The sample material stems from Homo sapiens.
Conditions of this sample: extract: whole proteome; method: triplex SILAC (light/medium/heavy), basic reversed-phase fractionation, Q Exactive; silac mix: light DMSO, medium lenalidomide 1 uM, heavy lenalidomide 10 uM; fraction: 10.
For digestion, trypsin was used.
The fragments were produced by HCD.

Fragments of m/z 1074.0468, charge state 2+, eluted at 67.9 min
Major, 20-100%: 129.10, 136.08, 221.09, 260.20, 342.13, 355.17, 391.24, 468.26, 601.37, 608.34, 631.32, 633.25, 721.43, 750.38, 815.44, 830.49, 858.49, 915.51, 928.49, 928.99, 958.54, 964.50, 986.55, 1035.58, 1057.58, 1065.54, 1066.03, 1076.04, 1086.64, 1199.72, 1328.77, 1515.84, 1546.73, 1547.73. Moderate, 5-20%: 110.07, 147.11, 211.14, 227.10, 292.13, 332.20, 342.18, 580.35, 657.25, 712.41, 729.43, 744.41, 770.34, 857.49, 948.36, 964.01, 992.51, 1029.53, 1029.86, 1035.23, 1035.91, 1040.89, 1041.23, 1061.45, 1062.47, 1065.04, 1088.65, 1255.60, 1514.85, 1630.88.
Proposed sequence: YGAPEDWELKTQQPLMLK (almost certain, 99%)
Elemental formula: C98H151N23O29S; Precursor mass error: +1.0 ppm; Matched intensity: 53%; Protein: Tubulin-specific chaperone E (TBCE, Q15813); Residues: 425-442; Observed mass: 2146.079 Da; Order taken from the database: P4-E5, P14-L15
Fragment ions: 147.11 [y1], 260.20 [y2], 391.24 [y3], 601.37 [y5], 729.43 [y6], 857.49 [y7], 958.54 [y8], 1086.64 [y9], 1199.72 [y10], 1328.77 [y11], 1514.85 [y12], 815.44 [y13^2], 928.49 [y15^2], 964.01 [y16^2], 992.51 [y17^2], 221.09 [b2], 292.13 [b3], 633.25 [b6], 948.36 [b8], 1061.45 [b9], 1546.73 [b13], 129.10 [y1-H2O], 712.41 [y6-NH3], 1065.04 [precursor-H2O^2], 1065.54 [precursor-NH3^2], 342.13 [int(PED)], 342.18 [int(PLM)], 657.25 [int(PEDWE)], 770.34 [int(PEDWEL)], 136.08 [imm(Y)], 928.99 [y15^2 isotope], 964.50 [y16^2 isotope], 1547.73 [b13 isotope]